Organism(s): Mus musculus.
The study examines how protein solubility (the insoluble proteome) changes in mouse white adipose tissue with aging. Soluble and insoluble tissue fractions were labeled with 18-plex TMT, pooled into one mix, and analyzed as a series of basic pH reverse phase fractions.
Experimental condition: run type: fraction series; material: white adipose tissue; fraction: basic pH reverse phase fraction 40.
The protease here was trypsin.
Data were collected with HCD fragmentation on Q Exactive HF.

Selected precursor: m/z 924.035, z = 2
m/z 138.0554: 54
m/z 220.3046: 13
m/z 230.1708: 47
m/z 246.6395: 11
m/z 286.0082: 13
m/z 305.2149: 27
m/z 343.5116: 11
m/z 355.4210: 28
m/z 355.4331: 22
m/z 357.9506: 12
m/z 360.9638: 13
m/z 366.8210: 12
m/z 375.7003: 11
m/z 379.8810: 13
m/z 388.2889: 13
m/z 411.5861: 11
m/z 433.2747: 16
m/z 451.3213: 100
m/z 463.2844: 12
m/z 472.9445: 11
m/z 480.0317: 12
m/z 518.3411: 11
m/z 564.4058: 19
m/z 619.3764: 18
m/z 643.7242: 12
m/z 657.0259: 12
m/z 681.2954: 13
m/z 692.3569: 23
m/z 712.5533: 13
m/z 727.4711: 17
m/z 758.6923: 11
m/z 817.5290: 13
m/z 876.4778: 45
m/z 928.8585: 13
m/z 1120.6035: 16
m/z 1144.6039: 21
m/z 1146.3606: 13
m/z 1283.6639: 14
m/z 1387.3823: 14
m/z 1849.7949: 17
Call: [TMTpro]-SAGVEQLMYIK[TMTpro]
Confidence: very strong
Modified residues: a TMTpro tag on the N-terminus and a TMTpro tag on K11
Elemental formula: C71[13C]14H141N15[15N]4O23S
Calculated monoisotopic mass: 1846.0520 Da
Explained intensity: 35%
Backbone bonds with an ion: 6 of 10
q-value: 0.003
Source protein: Protein FAM50A (Fam50a, Q9WV03)
Position in protein: 243-253
Species: Mus musculus
Precursor neutral mass: 1846.055 Da
Order taken from the database: S1-A2, G3-V4, E5-Q6, L7-M8
Ions assigned: 451.32 is y1, 564.41 is y2, 727.47 is y3, 463.28 is b2, 619.38 is b4, 876.48 is b6, 1120.60 is b8, 1283.66 is b9, 305.21 is whole tag